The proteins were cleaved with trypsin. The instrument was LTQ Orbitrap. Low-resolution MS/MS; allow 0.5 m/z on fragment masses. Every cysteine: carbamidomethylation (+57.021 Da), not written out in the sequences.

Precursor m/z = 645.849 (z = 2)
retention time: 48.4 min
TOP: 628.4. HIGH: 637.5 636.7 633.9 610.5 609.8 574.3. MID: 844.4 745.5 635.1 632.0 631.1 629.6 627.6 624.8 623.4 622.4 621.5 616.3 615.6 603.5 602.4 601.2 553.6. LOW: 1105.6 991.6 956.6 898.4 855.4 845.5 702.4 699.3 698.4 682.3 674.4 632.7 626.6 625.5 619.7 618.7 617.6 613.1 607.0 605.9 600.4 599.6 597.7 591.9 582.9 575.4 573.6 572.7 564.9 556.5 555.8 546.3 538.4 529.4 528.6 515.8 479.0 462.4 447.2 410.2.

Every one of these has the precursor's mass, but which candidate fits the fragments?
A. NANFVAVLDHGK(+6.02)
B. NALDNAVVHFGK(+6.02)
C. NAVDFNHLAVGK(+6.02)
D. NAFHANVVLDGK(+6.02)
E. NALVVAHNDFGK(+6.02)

A, sequence NANFVAVLDHGK(+6.02). In terms of matched b and y ions, the counts are 11 for A, 5 for B, 2 for C, 3 for D and 4 for E.

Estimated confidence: 99%
Fragment annotation:
mz,ion
462.4,y4
674.4,y6
745.5,y7
844.4,y8
991.6,y9
1105.6,y10
553.6,y10(2+)
447.2,b4
546.3,b5
529.4,b5-NH3
600.4,b6-NH3
698.4,b7-H2O
699.3,b7-NH3
636.7,precursor-H2O(2+)
845.5,y8 isotope